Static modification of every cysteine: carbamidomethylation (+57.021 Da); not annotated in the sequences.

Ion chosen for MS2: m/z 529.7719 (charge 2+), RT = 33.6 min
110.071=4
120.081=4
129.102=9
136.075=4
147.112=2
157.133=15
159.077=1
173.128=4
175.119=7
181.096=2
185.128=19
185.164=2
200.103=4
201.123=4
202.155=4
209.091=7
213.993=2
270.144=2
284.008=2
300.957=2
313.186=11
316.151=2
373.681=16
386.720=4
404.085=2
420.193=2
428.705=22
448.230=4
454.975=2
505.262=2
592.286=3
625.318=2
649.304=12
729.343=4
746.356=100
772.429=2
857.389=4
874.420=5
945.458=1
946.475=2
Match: LAQPGGSSWR
Match probability: 0.99
PTMs: none
Formula: C46H71N15O14
Precursor mass error: -1.2 ppm
Bonds covered: 7 of 9
Protein's organism: Homo sapiens
What each peak is: {"y7": 746.356, "y8-H2O++": 428.705, "b2": 185.128, "y7++": 373.681, "a2": 157.133, "y6": 649.304, "b3": 313.186, "y1": 175.119, "y8": 874.420, "internal-AQ": 200.103, "y3": 448.230, "y8-NH3": 857.389, "y5": 592.286, "y6-H2O++": 316.151, "y9": 945.458}

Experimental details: In terms of species, the sample is from Homo sapiens. The fragments were produced by HCD.